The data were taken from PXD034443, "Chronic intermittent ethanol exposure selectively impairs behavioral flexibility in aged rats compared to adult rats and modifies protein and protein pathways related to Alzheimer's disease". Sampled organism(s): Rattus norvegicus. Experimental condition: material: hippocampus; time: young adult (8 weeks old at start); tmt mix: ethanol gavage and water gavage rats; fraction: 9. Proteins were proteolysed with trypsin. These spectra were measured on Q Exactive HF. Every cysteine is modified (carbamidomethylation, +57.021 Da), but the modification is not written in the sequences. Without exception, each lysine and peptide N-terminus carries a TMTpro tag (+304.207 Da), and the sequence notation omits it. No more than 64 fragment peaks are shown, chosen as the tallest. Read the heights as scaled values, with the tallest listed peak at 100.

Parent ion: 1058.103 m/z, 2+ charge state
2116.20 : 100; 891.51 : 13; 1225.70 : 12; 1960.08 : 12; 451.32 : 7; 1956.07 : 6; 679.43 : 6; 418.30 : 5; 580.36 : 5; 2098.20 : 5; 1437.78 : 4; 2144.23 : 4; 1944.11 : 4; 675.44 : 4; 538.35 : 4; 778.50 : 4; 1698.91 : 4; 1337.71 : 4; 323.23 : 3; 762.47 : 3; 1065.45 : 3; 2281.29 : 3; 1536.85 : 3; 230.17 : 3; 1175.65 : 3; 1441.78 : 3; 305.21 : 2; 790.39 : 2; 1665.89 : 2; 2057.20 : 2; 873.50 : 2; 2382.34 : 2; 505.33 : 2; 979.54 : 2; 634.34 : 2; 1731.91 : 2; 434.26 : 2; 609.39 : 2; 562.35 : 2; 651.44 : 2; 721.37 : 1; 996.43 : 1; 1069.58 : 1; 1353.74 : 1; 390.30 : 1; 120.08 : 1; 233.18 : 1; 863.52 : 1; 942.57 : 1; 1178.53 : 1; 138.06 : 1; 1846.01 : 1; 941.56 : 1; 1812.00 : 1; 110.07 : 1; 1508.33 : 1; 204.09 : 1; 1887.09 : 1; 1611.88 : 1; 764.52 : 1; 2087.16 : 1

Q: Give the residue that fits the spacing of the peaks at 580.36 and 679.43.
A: Difference 99.07, in line with valine (V) (residue mass 99.07).

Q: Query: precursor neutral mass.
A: Applying (m/z − 1.00728) × 2 yields 2114.191 Da.

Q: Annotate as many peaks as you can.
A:
- y1, 451.32
- y2, 580.36
- y3, 679.43
- y4, 778.50
- y5, 941.56
- y8, 1353.74
- b1, 418.30
- b2, 505.33
- b3, 562.35
- b4, 675.44
- b5, 762.47
- b6, 891.51
- b9, 1337.71
- b6-H2O, 873.50
- a1, 390.30
- a6, 863.52
- whole tag, 305.21
- y5 13C, 942.57

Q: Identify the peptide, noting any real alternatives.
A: ISGLSEPWYVVEK 99%

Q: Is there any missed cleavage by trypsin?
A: Zero.

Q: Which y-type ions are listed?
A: y1, y2, y3, y4, y5 and y8.

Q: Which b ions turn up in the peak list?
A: b1, b2, b3, b4, b5, b6 and b9.